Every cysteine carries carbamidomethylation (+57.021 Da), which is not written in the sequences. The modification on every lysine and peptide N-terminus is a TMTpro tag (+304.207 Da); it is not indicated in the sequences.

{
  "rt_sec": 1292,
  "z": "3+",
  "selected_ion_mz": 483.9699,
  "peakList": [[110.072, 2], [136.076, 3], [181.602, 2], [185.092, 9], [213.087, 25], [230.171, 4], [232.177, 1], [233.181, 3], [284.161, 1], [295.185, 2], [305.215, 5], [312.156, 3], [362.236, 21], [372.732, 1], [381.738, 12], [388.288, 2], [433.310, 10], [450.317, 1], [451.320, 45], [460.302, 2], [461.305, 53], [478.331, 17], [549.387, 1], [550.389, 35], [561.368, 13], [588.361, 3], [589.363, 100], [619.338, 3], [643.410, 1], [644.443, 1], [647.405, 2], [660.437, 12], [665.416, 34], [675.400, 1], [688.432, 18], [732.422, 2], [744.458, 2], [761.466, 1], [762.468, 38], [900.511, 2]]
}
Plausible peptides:
* GVQVPDVK (0.99)
Mass error: +2.1 ppm | Matched intensity: 89% | Bonds covered: 7 of 7 | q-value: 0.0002 | Taxon: Mus musculus | Precursor neutral mass: 1448.888 Da | Cleavage: one end was not made by the enzyme | Order not shown by the fragments: none
Ion assignments:
internal PD-CO: 185.092
internal PD: 213.087
intact tag: 305.215
internal VPD: 312.156
b1: 362.236
y4-H2O++: 372.732
y4++: 381.738
a2: 433.310
y1: 451.320
b2: 461.305
y2: 550.389
a3: 561.368
b3: 589.363
y3-H2O: 647.405
a4: 660.437
y3: 665.416
b4: 688.432
y4-H2O: 744.458
y4: 762.468
b6: 900.511

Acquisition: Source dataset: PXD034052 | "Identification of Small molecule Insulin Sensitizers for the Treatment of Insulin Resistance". Taxon: Mus musculus. Experimental condition: multiplex: pooled TMTpro-16plex channels of mixed experimental conditions. The proteins underwent trypsin digestion. Instrument = Orbitrap Eclipse; fragmentation = HCD.